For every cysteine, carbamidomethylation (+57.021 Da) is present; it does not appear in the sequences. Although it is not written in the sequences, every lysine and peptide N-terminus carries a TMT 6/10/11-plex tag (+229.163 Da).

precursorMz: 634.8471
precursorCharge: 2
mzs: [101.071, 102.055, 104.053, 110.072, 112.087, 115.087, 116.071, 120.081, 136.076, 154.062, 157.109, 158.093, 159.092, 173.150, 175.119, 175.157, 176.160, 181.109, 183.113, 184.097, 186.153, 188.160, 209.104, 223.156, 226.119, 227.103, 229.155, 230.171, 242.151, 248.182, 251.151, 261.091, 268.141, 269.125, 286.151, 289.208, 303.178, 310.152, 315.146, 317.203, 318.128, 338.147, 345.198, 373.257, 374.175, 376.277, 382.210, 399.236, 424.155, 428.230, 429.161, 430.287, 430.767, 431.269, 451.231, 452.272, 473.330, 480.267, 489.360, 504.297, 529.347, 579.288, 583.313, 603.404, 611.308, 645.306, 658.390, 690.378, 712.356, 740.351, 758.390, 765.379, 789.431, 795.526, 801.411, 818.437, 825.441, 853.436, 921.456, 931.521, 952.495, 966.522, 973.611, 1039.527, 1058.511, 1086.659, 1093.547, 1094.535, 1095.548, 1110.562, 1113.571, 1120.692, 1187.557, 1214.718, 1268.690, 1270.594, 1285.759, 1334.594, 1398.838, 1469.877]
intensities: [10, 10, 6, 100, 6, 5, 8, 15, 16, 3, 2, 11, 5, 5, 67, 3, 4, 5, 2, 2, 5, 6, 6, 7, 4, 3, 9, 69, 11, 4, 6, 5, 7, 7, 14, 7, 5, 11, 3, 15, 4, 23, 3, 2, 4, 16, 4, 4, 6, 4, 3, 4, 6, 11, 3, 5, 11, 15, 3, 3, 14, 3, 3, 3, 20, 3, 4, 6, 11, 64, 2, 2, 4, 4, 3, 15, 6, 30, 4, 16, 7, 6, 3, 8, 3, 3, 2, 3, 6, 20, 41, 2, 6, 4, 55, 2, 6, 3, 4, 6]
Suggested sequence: SYMELLQR
Posterior probability: 99%
Mods: only the fixed ones
Formula: C53[13C]4H94N13[15N]O16S
Precursor mass error: -0.1 ppm
Share of listed intensity explained: 48%
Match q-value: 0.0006
Taxon: Homo sapiens
Observed mass: 1267.680 Da
Residues whose order the peaks leave open: none
Annotated peaks:
230.171,tag ion
175.119,y1
740.351,b4
1268.690,precursor
853.436,b5
611.308,b3
136.076,imm. Y
317.203,b1
480.267,b2
286.151,y2-NH3
529.347,y4
712.356,a4
158.093,y1-NH3
101.071,imm. Q
102.055,imm. E
289.208,a1
952.495,y7
104.053,imm. M
825.441,a5
112.087,imm. R-NH3
966.522,b6
424.155,internal YME
303.178,y2
452.272,a2
658.390,y5
399.236,y3-NH3
789.431,y6
374.175,internal MEL
583.313,a3
157.109,y1-H2O

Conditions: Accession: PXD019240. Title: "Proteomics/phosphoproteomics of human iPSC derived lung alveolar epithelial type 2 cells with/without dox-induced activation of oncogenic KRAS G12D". The sample was obtained from Homo sapiens. The sample was digested using trypsin. The peptides were measured on Q Exactive HF-X. Where isotope peaks gave a fragment's charge, it was converted to its singly charged m/z.